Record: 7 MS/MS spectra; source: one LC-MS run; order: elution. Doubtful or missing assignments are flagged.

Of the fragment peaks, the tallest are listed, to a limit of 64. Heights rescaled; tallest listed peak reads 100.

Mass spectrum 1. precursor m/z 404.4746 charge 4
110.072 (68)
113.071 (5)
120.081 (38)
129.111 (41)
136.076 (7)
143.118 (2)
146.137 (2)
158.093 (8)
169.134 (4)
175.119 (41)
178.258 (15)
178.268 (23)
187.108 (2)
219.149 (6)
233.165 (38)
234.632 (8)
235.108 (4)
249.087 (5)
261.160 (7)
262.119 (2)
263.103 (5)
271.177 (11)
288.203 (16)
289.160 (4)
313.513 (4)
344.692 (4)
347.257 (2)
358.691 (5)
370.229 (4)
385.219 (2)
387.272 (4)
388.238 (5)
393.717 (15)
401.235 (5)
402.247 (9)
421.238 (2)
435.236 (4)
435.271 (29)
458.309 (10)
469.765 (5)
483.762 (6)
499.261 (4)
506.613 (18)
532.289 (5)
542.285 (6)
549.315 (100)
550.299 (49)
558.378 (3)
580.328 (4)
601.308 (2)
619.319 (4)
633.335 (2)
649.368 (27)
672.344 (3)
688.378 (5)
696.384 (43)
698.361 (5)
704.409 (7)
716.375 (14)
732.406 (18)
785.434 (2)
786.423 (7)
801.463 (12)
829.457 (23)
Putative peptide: PVRDFTLHVDFLR (99%)
Bond coverage: 9 of 12 | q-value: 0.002 | Protein: Large ribosomal subunit protein bL25 (rplY, Q2K5U4) | Cleavage: one end was not made by the enzyme
Assigned peaks:
110.072 (68) imm. H
113.071 (5) ?
120.081 (38) imm. F
129.111 (41) ?
136.076 (7) ?
143.118 (2) ?
146.137 (2) ?
158.093 (8) y1-NH3
169.134 (4) a2
175.119 (41) y1
178.258 (15) ?
178.268 (23) ?
187.108 (2) ?
219.149 (6) ?
233.165 (38) internal FL-CO
234.632 (8) b4++
235.108 (4) internal DF-CO
249.087 (5) ?
261.160 (7) internal FL
262.119 (2) ?
263.103 (5) internal DF
271.177 (11) y2-NH3
288.203 (16) y2
289.160 (4) ?
313.513 (4) ?
344.692 (4) ?
347.257 (2) ?
358.691 (5) b6++
370.229 (4) ?
385.219 (2) ?
387.272 (4) ?
388.238 (5) ?
393.717 (15) y6++
401.235 (5) ?
402.247 (9) ?
421.238 (2) ?
435.236 (4) ?
435.271 (29) y3
458.309 (10) ?
469.765 (5) ?
483.762 (6) b8++
499.261 (4) ?
506.613 (18) y12+++
532.289 (5) y4-H2O
542.285 (6) ?
549.315 (100) ?
550.299 (49) y4
558.378 (3) ?
580.328 (4) ?
601.308 (2) ?
619.319 (4) ?
633.335 (2) ?
649.368 (27) y5
672.344 (3) ?
688.378 (5) a6
696.384 (43) ?
698.361 (5) b6-H2O
704.409 (7) ?
716.375 (14) b6
732.406 (18) ?
785.434 (2) ?
786.423 (7) y6
801.463 (12) a7
829.457 (23) b7

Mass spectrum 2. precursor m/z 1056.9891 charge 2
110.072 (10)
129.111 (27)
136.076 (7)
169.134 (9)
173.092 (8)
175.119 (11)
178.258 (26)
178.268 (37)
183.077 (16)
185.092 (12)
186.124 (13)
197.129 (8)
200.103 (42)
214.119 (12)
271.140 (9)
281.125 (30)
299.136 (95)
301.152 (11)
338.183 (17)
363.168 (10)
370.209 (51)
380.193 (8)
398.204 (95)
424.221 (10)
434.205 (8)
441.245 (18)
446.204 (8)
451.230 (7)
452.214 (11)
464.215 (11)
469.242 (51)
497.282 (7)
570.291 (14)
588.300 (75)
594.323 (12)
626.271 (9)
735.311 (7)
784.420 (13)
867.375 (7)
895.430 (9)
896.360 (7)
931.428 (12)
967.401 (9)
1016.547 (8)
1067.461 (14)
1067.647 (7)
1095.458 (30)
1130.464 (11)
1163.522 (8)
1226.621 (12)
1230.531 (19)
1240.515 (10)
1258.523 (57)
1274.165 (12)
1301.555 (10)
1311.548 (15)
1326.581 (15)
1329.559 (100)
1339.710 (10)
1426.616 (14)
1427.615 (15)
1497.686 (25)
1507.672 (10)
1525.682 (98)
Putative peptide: AQYTMTFDHYAPVPSNVAT (90%)
Bond coverage: 8 of 18 | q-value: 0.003 | Protein: Elongation factor G (fusA, Q2K9L9) | Cleavage: one end was not made by the enzyme
Assigned peaks:
110.072 (10) imm. H
129.111 (27) ?
136.076 (7) imm. Y
169.134 (9) internal PV-CO
173.092 (8) y2-H2O
175.119 (11) ?
178.258 (26) ?
178.268 (37) ?
183.077 (16) b2-NH3
185.092 (12) internal PS
186.124 (13) internal NV-CO
197.129 (8) internal PV
200.103 (42) b2
214.119 (12) internal NV
271.140 (9) ?
281.125 (30) internal PSN-H2O
299.136 (95) internal PSN
301.152 (11) internal SNV
338.183 (17) ?
363.168 (10) b3
370.209 (51) ?
380.193 (8) ?
398.204 (95) internal VPSN
424.221 (10) ?
434.205 (8) ?
441.245 (18) ?
446.204 (8) b4-H2O
451.230 (7) ?
452.214 (11) ?
464.215 (11) b4
469.242 (51) internal PSNVA
497.282 (7) ?
570.291 (14) y6-H2O
588.300 (75) y6
594.323 (12) internal PVPSNV
626.271 (9) ?
735.311 (7) ?
784.420 (13) y8
867.375 (7) ?
895.430 (9) ?
896.360 (7) ?
931.428 (12) ?
967.401 (9) ?
1016.547 (8) ?
1067.461 (14) a9
1067.647 (7) ?
1095.458 (30) b9
1130.464 (11) ?
1163.522 (8) ?
1226.621 (12) ?
1230.531 (19) a10
1240.515 (10) b10-H2O
1258.523 (57) b10
1274.165 (12) ?
1301.555 (10) ?
1311.548 (15) b11-H2O
1326.581 (15) ?
1329.559 (100) b11
1339.710 (10) ?
1426.616 (14) b12
1427.615 (15) b12 M+1
1497.686 (25) a13
1507.672 (10) b13-H2O
1525.682 (98) b13

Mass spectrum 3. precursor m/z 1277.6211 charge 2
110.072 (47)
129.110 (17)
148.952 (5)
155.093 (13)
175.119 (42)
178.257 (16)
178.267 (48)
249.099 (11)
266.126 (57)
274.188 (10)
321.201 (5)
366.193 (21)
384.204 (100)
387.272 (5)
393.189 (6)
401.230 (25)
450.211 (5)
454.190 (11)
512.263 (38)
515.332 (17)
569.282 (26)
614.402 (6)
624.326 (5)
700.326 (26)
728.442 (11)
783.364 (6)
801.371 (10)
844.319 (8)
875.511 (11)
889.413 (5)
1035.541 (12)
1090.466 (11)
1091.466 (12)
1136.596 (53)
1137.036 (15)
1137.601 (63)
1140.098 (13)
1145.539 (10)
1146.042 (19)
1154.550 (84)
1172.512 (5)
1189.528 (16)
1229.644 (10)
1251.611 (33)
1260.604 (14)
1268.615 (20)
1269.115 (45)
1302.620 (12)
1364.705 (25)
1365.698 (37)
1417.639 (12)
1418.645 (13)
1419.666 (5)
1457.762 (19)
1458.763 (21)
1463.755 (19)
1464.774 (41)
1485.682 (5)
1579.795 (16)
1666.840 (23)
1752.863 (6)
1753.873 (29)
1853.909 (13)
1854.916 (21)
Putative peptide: FVHQGMTSSDVLDTC[+57.0215]FNVQLVR via the M+1 peak (99%)
Bond coverage: 17 of 21 | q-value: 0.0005 | Protein: Adenylosuccinate lyase (purB, Q2K7Y3)
Assigned peaks:
110.072 (47) imm. H
129.110 (17) ?
148.952 (5) ?
155.093 (13) ?
175.119 (42) y1
178.257 (16) ?
178.267 (48) ?
249.099 (11) ?
266.126 (57) internal HQ
274.188 (10) y2
321.201 (5) ?
366.193 (21) b3-H2O
384.204 (100) b3
387.272 (5) y3
393.189 (6) ?
401.230 (25) ?
450.211 (5) ?
454.190 (11) internal HQGM
512.263 (38) b4
515.332 (17) y4
569.282 (26) b5
614.402 (6) y5
624.326 (5) ?
700.326 (26) b6
728.442 (11) y6
783.364 (6) b7-H2O
801.371 (10) b7
844.319 (8) ?
875.511 (11) y7
889.413 (5) ?
1035.541 (12) y8
1090.466 (11) b10
1091.466 (12) b10 M+1
1136.596 (53) y9
1137.036 (15) ?
1137.601 (63) y9 M+1
1140.098 (13) ?
1145.539 (10) y20-NH3++
1146.042 (19) y20-NH3++ M+1
1154.550 (84) ?
1172.512 (5) b11-NH3
1189.528 (16) b11
1229.644 (10) ?
1251.611 (33) y10
1260.604 (14) ?
1268.615 (20) precursor-NH3++
1269.115 (45) precursor-NH3++ M+1
1302.620 (12) b12
1364.705 (25) y11
1365.698 (37) y11 M+1
1417.639 (12) b13
1418.645 (13) b13 M+1
1419.666 (5) ?
1457.762 (19) ?
1458.763 (21) ?
1463.755 (19) y12
1464.774 (41) ?
1485.682 (5) ?
1579.795 (16) ?
1666.840 (23) ?
1752.863 (6) y15
1753.873 (29) y15 M+1
1853.909 (13) y16
1854.916 (21) y16 M+1

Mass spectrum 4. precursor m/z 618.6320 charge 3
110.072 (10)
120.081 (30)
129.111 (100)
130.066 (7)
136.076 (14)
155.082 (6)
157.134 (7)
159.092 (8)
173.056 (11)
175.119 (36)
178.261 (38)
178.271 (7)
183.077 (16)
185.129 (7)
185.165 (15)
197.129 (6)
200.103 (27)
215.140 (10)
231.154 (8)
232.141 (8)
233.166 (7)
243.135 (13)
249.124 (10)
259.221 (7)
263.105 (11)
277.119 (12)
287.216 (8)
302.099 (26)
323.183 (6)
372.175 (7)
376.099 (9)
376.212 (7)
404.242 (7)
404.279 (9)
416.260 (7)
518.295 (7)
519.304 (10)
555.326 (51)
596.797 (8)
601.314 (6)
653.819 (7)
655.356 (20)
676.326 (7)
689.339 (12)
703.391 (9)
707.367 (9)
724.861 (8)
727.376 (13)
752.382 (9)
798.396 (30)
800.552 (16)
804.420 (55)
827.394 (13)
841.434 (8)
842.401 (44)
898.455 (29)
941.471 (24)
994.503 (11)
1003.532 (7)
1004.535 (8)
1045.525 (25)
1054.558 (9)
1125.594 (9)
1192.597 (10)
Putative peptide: AQFEANFFGWHELTR via the M+1 peak (99%)
Bond coverage: 10 of 14 | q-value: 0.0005 | Protein: Oxidoreductase protein (RHE_CH03788, Q2K3Q0)
Assigned peaks:
110.072 (10) imm. H
120.081 (30) imm. F
129.111 (100) ?
130.066 (7) ?
136.076 (14) ?
155.082 (6) ?
157.134 (7) ?
159.092 (8) imm. W
173.056 (11) ?
175.119 (36) y1
178.261 (38) ?
178.271 (7) ?
183.077 (16) b2-NH3
185.129 (7) ?
185.165 (15) ?
197.129 (6) ?
200.103 (27) b2
215.140 (10) ?
231.154 (8) ?
232.141 (8) ?
233.166 (7) ?
243.135 (13) ?
249.124 (10) ?
259.221 (7) ?
263.105 (11) ?
277.119 (12) ?
287.216 (8) ?
302.099 (26) ?
323.183 (6) ?
372.175 (7) ?
376.099 (9) ?
376.212 (7) ?
404.242 (7) ?
404.279 (9) ?
416.260 (7) ?
518.295 (7) y4
519.304 (10) y4 M+1
555.326 (51) ?
596.797 (8) y9++
601.314 (6) ?
653.819 (7) y10++
655.356 (20) y5
676.326 (7) ?
689.339 (12) y11++
703.391 (9) ?
707.367 (9) ?
724.861 (8) ?
727.376 (13) ?
752.382 (9) ?
798.396 (30) ?
800.552 (16) ?
804.420 (55) ?
827.394 (13) y13++
841.434 (8) y6
842.401 (44) ?
898.455 (29) y7
941.471 (24) ?
994.503 (11) ?
1003.532 (7) ?
1004.535 (8) ?
1045.525 (25) y8
1054.558 (9) ?
1125.594 (9) ?
1192.597 (10) y9

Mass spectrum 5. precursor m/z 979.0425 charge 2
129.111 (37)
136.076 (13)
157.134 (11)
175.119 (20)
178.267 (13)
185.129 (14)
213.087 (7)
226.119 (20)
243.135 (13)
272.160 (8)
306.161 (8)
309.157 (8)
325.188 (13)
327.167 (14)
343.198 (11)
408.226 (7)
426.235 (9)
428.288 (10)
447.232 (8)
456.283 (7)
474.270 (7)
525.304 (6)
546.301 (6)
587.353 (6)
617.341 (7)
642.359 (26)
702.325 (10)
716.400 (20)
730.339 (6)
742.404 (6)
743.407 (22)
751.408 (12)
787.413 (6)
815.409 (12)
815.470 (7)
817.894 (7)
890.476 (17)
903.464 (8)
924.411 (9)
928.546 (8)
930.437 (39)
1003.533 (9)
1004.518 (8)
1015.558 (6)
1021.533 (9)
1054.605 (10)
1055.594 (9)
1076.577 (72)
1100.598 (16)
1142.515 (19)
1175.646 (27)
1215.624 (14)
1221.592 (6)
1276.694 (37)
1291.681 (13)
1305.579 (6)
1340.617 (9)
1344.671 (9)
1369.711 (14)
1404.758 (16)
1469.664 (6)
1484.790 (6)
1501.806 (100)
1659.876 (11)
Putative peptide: AILGTPQTVVSFTPQ[+0.9840]QIR (50%); alternatively AILGTPQTVVSFTPQQ[+0.9840]IR (40%)
The fragments leave the site open.
Protein: Probable processing protease protein (RHE_CH00978, Q2KBJ7)
Assigned peaks for the leading candidate:
129.111 (37) ?
136.076 (13) ?
157.134 (11) a2
175.119 (20) y1
178.267 (13) ?
185.129 (14) b2
213.087 (7) ?
226.119 (20) internal PQ
243.135 (13) ?
272.160 (8) internal LGT
306.161 (8) ?
309.157 (8) internal TPQ-H2O
325.188 (13) ?
327.167 (14) internal TPQ
343.198 (11) ?
408.226 (7) ?
426.235 (9) internal PQTV
428.288 (10) a5
447.232 (8) ?
456.283 (7) b5
474.270 (7) ?
525.304 (6) internal PQTVV
546.301 (6) ?
587.353 (6) ?
617.341 (7) ?
642.359 (26) y5
702.325 (10) ?
716.400 (20) ?
730.339 (6) ?
742.404 (6) y13-H2O++
743.407 (22) y6
751.408 (12) y13++
787.413 (6) ?
815.409 (12) ?
815.470 (7) ?
817.894 (7) ?
890.476 (17) y7
903.464 (8) ?
924.411 (9) ?
928.546 (8) ?
930.437 (39) ?
1003.533 (9) ?
1004.518 (8) ?
1015.558 (6) ?
1021.533 (9) ?
1054.605 (10) ?
1055.594 (9) ?
1076.577 (72) y9
1100.598 (16) ?
1142.515 (19) ?
1175.646 (27) y10
1215.624 (14) ?
1221.592 (6) ?
1276.694 (37) y11
1291.681 (13) ?
1305.579 (6) ?
1340.617 (9) ?
1344.671 (9) ?
1369.711 (14) ?
1404.758 (16) y12
1469.664 (6) ?
1484.790 (6) y13-NH3
1501.806 (100) y13
1659.876 (11) y15

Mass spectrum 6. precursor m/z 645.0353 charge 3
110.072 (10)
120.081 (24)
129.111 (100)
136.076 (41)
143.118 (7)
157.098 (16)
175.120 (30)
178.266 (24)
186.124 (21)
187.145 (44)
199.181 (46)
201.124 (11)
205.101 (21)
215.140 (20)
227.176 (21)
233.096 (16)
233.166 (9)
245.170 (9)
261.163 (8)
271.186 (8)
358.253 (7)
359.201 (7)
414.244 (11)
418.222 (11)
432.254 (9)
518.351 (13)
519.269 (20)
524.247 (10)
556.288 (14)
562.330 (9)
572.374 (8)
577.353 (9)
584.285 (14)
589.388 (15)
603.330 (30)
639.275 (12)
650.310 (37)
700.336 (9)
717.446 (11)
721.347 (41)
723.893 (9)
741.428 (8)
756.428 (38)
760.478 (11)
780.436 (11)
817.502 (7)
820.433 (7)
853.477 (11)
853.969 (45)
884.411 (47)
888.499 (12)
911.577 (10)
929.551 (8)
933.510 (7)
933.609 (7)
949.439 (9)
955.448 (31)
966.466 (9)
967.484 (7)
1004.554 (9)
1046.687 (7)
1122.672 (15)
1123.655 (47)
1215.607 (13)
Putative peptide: IIFLEGHPN[+0.9840]LQTLAPLR (60%); alternatively something unlisted (40%)
Assigned peaks:
110.072 (10) imm. H
120.081 (24) imm. F
129.111 (100) ?
136.076 (41) ?
143.118 (7) ?
157.098 (16) ?
175.120 (30) y1
178.266 (24) ?
186.124 (21) ?
187.145 (44) ?
199.181 (46) a2
201.124 (11) ?
205.101 (21) ?
215.140 (20) ?
227.176 (21) b2
233.096 (16) ?
233.166 (9) ?
245.170 (9) ?
261.163 (8) ?
271.186 (8) ?
358.253 (7) ?
359.201 (7) ?
414.244 (11) ?
418.222 (11) ?
432.254 (9) ?
518.351 (13) ?
519.269 (20) ?
524.247 (10) ?
556.288 (14) ?
562.330 (9) y10++
572.374 (8) ?
577.353 (9) ?
584.285 (14) ?
589.388 (15) ?
603.330 (30) ?
639.275 (12) ?
650.310 (37) ?
700.336 (9) ?
717.446 (11) ?
721.347 (41) ?
723.893 (9) y13++
741.428 (8) ?
756.428 (38) ?
760.478 (11) ?
780.436 (11) y14++
817.502 (7) ?
820.433 (7) ?
853.477 (11) ?
853.969 (45) y15++
884.411 (47) ?
888.499 (12) ?
911.577 (10) y8
929.551 (8) ?
933.510 (7) ?
933.609 (7) ?
949.439 (9) ?
955.448 (31) ?
966.466 (9) ?
967.484 (7) ?
1004.554 (9) ?
1046.687 (7) ?
1122.672 (15) ?
1123.655 (47) y10
1215.607 (13) ?

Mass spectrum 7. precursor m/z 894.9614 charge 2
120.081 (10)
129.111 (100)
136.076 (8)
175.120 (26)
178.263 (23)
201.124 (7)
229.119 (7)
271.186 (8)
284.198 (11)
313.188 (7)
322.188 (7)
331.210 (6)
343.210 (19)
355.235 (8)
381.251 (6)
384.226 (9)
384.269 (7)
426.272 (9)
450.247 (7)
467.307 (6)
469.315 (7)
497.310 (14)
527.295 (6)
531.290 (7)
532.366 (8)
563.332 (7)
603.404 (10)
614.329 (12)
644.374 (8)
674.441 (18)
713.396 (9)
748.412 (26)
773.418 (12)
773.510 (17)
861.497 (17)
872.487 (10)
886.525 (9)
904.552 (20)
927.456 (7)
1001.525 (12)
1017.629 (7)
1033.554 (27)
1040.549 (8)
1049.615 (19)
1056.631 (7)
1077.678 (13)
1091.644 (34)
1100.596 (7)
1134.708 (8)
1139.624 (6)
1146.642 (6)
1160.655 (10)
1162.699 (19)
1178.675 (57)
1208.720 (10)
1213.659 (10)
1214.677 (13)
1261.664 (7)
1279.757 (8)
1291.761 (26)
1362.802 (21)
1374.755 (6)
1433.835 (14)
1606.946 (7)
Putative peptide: VVDDKEVEVEIAEGVR via the M+3 peak (90%)
Bond coverage: 8 of 15 | Protein: Sec translocon accessory complex subunit YajC (yajC, Q2K962)
Assigned peaks:
120.081 (10) ?
129.111 (100) ?
136.076 (8) ?
175.120 (26) y1
178.263 (23) ?
201.124 (7) ?
229.119 (7) ?
271.186 (8) ?
284.198 (11) ?
313.188 (7) ?
322.188 (7) ?
331.210 (6) y3
343.210 (19) ?
355.235 (8) ?
381.251 (6) ?
384.226 (9) ?
384.269 (7) ?
426.272 (9) ?
450.247 (7) ?
467.307 (6) ?
469.315 (7) ?
497.310 (14) ?
527.295 (6) ?
531.290 (7) y5
532.366 (8) ?
563.332 (7) ?
603.404 (10) ?
614.329 (12) ?
644.374 (8) y6
674.441 (18) ?
713.396 (9) ?
748.412 (26) ?
773.418 (12) y7
773.510 (17) ?
861.497 (17) ?
872.487 (10) y8
886.525 (9) ?
904.552 (20) ?
927.456 (7) ?
1001.525 (12) y9
1017.629 (7) ?
1033.554 (27) ?
1040.549 (8) ?
1049.615 (19) ?
1056.631 (7) ?
1077.678 (13) ?
1091.644 (34) ?
1100.596 (7) y10
1134.708 (8) ?
1139.624 (6) ?
1146.642 (6) ?
1160.655 (10) ?
1162.699 (19) ?
1178.675 (57) ?
1208.720 (10) ?
1213.659 (10) ?
1214.677 (13) ?
1261.664 (7) ?
1279.757 (8) ?
1291.761 (26) ?
1362.802 (21) ?
1374.755 (6) ?
1433.835 (14) ?
1606.946 (7) ?

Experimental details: organism=Rhizobium etli CFN 42. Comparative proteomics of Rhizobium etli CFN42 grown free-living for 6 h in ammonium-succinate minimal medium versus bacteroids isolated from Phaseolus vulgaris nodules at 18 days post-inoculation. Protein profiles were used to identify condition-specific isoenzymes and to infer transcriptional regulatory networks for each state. Recorded for this sample: strain: CFN42; material: free-living cells; setting: free-living culture; time: 6 h growth; medium: minimal medium with ammonium chloride and succinate. The digestion used trypsin. Measured on LTQ (HCD).